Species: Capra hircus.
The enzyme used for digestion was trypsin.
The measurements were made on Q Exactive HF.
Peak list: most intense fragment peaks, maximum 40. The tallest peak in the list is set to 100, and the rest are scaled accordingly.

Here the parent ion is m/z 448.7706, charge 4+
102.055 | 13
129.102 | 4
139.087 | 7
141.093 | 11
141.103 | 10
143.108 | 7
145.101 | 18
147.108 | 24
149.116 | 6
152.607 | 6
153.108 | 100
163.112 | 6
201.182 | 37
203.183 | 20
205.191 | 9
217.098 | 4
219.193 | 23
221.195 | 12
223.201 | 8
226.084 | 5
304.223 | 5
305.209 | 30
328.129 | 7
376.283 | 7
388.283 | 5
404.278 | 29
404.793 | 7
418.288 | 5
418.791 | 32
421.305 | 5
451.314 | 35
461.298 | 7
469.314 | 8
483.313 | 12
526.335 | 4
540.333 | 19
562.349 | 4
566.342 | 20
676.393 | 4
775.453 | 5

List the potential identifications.
(+304.21)-VK(+304.21)ENFDK(+304.21)
Confidence in the match: 0.99

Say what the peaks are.
y1 at 451.31; b2 2+ at 418.79; whole tag at 305.21; b1 at 404.28; y2 at 566.34; b4 2+ at 540.33; E immonium at 102.06; b3 2+ at 483.31; a1 at 376.28; int K(+304.21)EN at 676.39

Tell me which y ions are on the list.
y1 and y2.